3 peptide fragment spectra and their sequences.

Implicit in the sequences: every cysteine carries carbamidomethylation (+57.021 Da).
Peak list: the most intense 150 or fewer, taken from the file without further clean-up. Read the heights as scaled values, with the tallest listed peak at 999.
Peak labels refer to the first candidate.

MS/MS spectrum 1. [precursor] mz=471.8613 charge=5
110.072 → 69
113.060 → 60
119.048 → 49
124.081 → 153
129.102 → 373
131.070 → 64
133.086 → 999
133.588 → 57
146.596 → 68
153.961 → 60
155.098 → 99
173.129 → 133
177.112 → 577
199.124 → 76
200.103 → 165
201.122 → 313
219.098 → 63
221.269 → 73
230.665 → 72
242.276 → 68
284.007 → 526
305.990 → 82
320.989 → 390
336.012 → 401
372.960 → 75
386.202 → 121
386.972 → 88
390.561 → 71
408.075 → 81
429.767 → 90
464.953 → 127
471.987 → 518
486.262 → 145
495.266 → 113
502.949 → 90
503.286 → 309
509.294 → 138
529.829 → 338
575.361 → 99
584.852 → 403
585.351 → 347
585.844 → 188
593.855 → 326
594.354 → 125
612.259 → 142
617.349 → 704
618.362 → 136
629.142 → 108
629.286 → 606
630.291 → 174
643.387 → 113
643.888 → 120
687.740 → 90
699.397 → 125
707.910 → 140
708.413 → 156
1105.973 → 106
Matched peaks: [(617.349, "y5"), (429.767, "y7++"), (529.829, "y9++"), (593.855, "y10++"), (643.387, "y11++"), (707.910, "y12++"), (201.122, "b2"), (386.202, "b4"), (629.286, "b6"), (129.102, "y1-H2O"), (584.852, "y10-H2O++"), (699.397, "y12-NH3++"), (612.259, "b6-NH3"), (173.129, "a2"), (110.072, "immonium H"), (585.351, "y10-H2O++ M+1"), (594.354, "y10++ M+1"), (630.291, "b6 M+1"), (643.888, "y11++ M+1"), (708.413, "y12++ M+1")]
Top hit: ISNAQDLAQEVQTVLKPVHHK - high
Modified residues: none; Theoretical neutral mass: 2354.2706 Da; Precursor mass error: -0.2 ppm; Explained intensity: 43%; Taxon: Homo sapiens

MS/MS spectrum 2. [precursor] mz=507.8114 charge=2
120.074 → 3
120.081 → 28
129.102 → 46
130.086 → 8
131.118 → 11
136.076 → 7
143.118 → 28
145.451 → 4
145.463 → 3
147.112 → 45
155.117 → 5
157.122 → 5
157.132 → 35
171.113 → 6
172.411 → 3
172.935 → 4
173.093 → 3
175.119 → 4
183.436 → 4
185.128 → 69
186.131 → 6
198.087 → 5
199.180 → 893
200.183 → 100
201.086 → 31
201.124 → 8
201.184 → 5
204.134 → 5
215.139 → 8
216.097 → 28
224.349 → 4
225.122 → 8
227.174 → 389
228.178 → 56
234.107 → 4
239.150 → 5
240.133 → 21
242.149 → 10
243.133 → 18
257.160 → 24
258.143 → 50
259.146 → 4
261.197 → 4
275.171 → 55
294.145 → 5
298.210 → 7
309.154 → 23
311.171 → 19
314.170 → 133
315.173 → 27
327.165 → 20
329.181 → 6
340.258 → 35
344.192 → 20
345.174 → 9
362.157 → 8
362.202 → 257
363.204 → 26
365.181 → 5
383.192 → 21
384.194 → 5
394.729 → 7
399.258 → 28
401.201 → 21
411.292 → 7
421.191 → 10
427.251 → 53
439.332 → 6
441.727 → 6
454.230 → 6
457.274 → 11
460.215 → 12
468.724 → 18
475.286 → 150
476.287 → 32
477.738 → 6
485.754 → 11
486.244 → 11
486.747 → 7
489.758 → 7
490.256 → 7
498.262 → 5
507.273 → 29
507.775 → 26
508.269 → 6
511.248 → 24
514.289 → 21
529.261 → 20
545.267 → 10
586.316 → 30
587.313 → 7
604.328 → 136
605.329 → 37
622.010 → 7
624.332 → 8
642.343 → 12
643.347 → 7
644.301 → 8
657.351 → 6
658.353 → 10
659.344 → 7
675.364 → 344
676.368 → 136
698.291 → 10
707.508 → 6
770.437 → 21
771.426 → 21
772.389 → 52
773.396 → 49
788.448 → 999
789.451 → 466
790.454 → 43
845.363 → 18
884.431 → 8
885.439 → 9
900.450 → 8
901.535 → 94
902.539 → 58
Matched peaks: [(147.112, "y1"), (275.171, "y2"), (362.202, "y3"), (475.286, "y4"), (604.328, "y5"), (675.364, "y6"), (788.448, "y7"), (394.729, "y7++"), (901.535, "y8"), (227.174, "b2"), (340.258, "b3"), (411.292, "b4"), (129.102, "y1-H2O"), (130.086, "y1-NH3"), (257.160, "y2-H2O"), (258.143, "y2-NH3"), (344.192, "y3-H2O"), (345.174, "y3-NH3"), (457.274, "y4-H2O"), (586.316, "y5-H2O"), (657.351, "y6-H2O"), (329.181, "y6-H2O++"), (770.437, "y7-H2O"), (771.426, "y7-NH3"), (199.180, "a2"), (157.132, "int(LA-CO)"), (173.093, "int(AE-CO)"), (185.128, "int(LA)"), (198.087, "int(SQ-H2O)"), (201.086, "int(AE)"), (201.124, "int(IS)"), (215.139, "int(EI-CO)"), (216.097, "int(SQ)"), (225.122, "int(EI-H2O)"), (243.133, "int(EI)"), (298.210, "int(ILA)"), (314.170, "int(LAE)"), (401.201, "int(AEIS)"), (427.251, "int(ILAE)"), (186.131, "int(LA) M+1"), (200.183, "a2 M+1"), (201.184, "a2 M+2"), (228.178, "b2 M+1"), (259.146, "y2-NH3 M+1"), (315.173, "int(LAE) M+1"), (363.204, "y3 M+1"), (476.287, "y4 M+1"), (605.329, "y5 M+1"), (676.368, "y6 M+1"), (789.451, "y7 M+1"), (790.454, "y7 M+2"), (902.539, "y8 M+1")]
Top hit: IILAEISQK - very high
Modified residues: none; Theoretical neutral mass: 1013.6121 Da; Precursor mass error: -3.8 ppm; Explained intensity: 87%; Taxon: Homo sapiens

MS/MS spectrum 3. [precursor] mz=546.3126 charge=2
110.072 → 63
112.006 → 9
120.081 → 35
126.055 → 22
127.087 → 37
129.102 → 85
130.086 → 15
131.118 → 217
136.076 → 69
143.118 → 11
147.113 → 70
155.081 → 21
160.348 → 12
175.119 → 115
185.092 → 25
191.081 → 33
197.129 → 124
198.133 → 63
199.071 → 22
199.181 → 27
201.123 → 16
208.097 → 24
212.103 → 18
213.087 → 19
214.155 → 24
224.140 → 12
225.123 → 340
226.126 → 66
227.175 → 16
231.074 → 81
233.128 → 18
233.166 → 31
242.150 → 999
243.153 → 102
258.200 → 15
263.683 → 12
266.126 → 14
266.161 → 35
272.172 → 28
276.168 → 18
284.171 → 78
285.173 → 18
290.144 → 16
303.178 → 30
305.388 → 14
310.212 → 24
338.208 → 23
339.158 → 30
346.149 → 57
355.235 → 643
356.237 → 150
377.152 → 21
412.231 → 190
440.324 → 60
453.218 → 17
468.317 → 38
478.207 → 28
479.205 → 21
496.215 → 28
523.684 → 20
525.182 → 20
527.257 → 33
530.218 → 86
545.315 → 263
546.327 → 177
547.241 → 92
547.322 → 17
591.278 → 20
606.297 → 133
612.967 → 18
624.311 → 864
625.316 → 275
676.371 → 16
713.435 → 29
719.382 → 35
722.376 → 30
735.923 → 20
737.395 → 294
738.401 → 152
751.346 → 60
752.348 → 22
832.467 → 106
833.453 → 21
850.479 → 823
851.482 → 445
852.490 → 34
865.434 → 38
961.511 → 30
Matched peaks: [(147.113, "y1"), (284.171, "y2"), (412.231, "y4"), (527.257, "y5"), (624.311, "y6"), (737.395, "y7"), (850.479, "y8"), (242.150, "b2"), (355.235, "b3"), (468.317, "b4"), (129.102, "y1-H2O"), (130.086, "y1-NH3"), (266.161, "y2-H2O"), (606.297, "y6-H2O"), (719.382, "y7-H2O"), (832.467, "y8-H2O"), (833.453, "y8-NH3"), (961.511, "y9-NH3"), (224.140, "b2-H2O"), (225.123, "b2-NH3"), (338.208, "b3-NH3"), (214.155, "a2"), (440.324, "a4"), (185.092, "int(PD-CO)"), (199.181, "int(LL-CO)"), (213.087, "int(PD)"), (227.175, "int(LL)"), (266.126, "int(GAH)"), (478.207, "int(PDGAH)"), (110.072, "immonium H"), (226.126, "b2-NH3 M+1"), (243.153, "b2 M+1"), (285.173, "y2 M+1"), (356.237, "b3 M+1"), (625.316, "y6 M+1"), (738.401, "y7 M+1"), (851.482, "y8 M+1"), (852.490, "y8 M+2")]
Top hit: IQLLPDGAHK - very high
Modified residues: none; Theoretical neutral mass: 1090.6135 Da; Precursor mass error: -2.6 ppm; Explained intensity: 74%; Taxon: Homo sapiens

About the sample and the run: Material from Homo sapiens was analysed. Fragmentation used: HCD.